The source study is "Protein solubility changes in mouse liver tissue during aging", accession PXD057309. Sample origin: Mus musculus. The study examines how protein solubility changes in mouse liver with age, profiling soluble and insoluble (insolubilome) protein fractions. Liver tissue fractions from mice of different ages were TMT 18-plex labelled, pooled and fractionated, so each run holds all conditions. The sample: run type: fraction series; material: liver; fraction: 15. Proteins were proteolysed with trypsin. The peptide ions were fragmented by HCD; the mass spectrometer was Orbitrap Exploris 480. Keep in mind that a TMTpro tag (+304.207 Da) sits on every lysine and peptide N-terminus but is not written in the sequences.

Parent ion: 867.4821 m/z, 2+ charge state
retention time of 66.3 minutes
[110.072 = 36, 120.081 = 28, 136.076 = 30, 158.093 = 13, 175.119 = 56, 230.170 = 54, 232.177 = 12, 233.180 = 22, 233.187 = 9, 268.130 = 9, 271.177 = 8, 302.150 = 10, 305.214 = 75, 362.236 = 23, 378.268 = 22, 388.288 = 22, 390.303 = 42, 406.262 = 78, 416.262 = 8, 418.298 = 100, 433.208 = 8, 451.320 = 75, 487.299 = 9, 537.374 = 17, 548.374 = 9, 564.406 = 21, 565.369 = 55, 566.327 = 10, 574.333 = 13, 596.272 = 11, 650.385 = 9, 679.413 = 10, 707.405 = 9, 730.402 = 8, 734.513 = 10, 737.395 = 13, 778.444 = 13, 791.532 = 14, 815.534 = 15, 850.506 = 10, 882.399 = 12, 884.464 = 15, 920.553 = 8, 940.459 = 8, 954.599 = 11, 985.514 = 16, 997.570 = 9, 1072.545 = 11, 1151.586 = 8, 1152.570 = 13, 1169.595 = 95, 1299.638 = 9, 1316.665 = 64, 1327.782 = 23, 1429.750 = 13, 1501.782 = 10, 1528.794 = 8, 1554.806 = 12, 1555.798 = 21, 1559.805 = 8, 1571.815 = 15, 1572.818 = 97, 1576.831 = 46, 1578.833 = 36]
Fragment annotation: 175.119 y1 +R, 416.262 y3 +QL, 487.299 y4 +A, 574.333 y5 +S, 737.395 y6 +Y, 884.464 y7 +F, 985.514 y8 +T, 1072.545 y9 +S, 1169.595 y10 +P, 1316.665 y11 +F, 418.298 b1 +L, 565.369 b2 +F, 850.506 b5 +PST, 997.570 b6 +F, 158.093 y1-NH3, 271.177 y2-NH3, 1151.586 y10-H2O, 1152.570 y10-NH3, 1299.638 y11-NH3, 390.303 a1, 537.374 a2, 433.208 int(FPST), 596.272 int(PSTFY), 120.081 immonium F, 136.076 immonium Y, 305.214 tag ion
Ranked matches:
  LFPSTFYSAQLR - secure, 99%
Observed mass: 1732.950 Da | Residues the ladder does not order: Q10-L11
Looks chimeric with: TPFGAYGGLLK (2+), giving 451.320 y1, 564.406 y2, 650.385 b3, 707.405 b4, 734.513 y4, 778.444 b5, 791.532 y5, 954.599 y6